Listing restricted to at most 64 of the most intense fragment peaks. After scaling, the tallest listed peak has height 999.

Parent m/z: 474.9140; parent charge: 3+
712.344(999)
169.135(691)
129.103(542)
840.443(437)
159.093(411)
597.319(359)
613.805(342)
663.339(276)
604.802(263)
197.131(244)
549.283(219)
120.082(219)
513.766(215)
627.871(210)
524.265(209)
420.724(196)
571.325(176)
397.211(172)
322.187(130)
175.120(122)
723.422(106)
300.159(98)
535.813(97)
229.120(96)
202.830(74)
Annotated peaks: 120.082 (imm(F)), 159.093 (imm(W)), 169.135 (a2+), 175.120 (y1+), 197.131 (b2+), 229.120 (internal VE), 300.159 (internal VEA), 322.187 (y2+), 397.211 (b4+), 420.724 (y6++), 513.766 (y7++), 549.283 (y8++), 597.319 (y4+), 604.802 (y9-H2O++), 613.805 (y9++), 663.339 (y10++), 712.344 (y5+), 840.443 (y6+)
Suggested sequence: PVEAWKDFQFR, probability 99%
Molecular formula: C68H95N17O17 | Theoretical neutral mass: 1421.7092 Da | Precursor mass error: +7.7 ppm | Cleavages seen: 9 of 10 | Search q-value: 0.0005 | Protein's organism: Acididesulfobacillus acetoxydans | Termini: one end was not made by the enzyme | Residues the ladder does not order: F8-Q9

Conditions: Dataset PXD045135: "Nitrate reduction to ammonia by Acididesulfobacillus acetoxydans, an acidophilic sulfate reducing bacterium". The sample was sourced from Acididesulfobacillus acetoxydans. Recorded for this sample: strain: DSM 29876; material: cells; medium: anoxic basal medium with glycerol and yeast extract; time: mid-exponential phase; treatment: sulfate as electron acceptor (20 mM sulfate). The enzyme used for digestion was trypsin. Fragmentation was carried out by HCD, with Orbitrap Exploris 480 as the instrument.